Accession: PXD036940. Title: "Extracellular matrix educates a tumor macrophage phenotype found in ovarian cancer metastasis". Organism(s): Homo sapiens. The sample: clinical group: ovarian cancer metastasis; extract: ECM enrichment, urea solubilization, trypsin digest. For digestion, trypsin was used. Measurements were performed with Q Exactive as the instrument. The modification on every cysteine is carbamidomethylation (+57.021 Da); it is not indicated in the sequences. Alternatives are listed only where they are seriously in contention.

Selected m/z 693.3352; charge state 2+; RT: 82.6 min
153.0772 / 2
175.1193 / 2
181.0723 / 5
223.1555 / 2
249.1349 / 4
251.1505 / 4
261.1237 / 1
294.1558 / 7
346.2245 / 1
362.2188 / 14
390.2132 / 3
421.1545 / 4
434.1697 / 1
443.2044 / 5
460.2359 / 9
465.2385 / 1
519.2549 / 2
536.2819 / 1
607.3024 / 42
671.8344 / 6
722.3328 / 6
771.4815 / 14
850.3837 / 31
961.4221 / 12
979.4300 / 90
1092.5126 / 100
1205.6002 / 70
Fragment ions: {"153.0772": "a_1", "175.1193": "y_1", "181.0723": "b_1", "294.1558": "b_2", "443.2044": "y_4-NH3", "460.2359": "y_4", "536.2819": "b_4", "607.3024": "y_5", "722.3328": "y_6", "850.3837": "y_7", "961.4221": "y_8-H2O", "979.4300": "y_8", "1092.5126": "y_9", "1205.6002": "y_10"}
Best match: [Carbamyl]-HLIEQDFPGMR
Confidence: strong, 90%
Calculated monoisotopic mass: 1384.6558 Da; Mass error: +0.1 ppm; Backbone bonds with an ion: 8 of 10; From protein: EH domain-containing protein 1 (EHD1, Q9H4M9); Measured neutral mass: 1384.656 Da